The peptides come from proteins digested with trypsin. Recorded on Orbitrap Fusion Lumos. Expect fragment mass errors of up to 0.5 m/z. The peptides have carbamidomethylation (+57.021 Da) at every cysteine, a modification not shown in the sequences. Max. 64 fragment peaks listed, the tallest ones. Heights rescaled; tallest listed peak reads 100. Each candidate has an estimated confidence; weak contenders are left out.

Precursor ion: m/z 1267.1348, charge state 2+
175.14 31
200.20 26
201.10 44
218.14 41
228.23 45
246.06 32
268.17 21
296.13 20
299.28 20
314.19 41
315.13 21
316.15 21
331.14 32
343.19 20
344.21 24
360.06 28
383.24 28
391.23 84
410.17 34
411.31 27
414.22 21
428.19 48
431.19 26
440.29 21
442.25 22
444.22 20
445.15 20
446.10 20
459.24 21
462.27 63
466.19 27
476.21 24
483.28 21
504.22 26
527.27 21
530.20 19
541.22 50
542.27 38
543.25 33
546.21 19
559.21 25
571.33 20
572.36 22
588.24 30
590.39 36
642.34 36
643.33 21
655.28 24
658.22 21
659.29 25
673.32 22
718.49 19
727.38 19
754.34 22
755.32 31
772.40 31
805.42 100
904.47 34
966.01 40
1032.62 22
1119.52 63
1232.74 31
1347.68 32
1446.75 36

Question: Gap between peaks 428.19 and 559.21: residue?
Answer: Here the gap is 131.02, a match for methionine (M) with its residue mass of 131.04.

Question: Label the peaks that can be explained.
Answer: y2-H2O (200.20); b2 (201.10); y2 (218.14); b3-H2O (296.13); b3 (314.19); y3 (331.14); b4-H2O (410.17); b4 (428.19); y4-H2O (444.22); y4 (462.27); b5-H2O (541.22); b5 (559.21); y5-H2O (572.36); a6 (588.24); y5 (590.39); b7-H2O (655.28); b7 (673.32); y6 (718.49); b8-H2O (754.34); b8-NH3 (755.32); b8 (772.40); y7 (805.42); y8 (904.47); y9 (1032.62); y10 (1119.52); y11 (1232.74); y12 (1347.68); y13 (1446.75)

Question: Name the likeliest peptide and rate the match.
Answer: EAINMGGVSEVVDLSQVSQQMLAK
Est. probability: 99%
Other contenders: n/a

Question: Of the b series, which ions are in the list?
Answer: b2, b3, b4, b5, b7 and b8.

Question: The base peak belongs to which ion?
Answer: That peak, m/z 805.42, is y7: the last 7 residues (SQQMLAK), charge 1+.

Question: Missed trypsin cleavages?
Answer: No missed cleavages.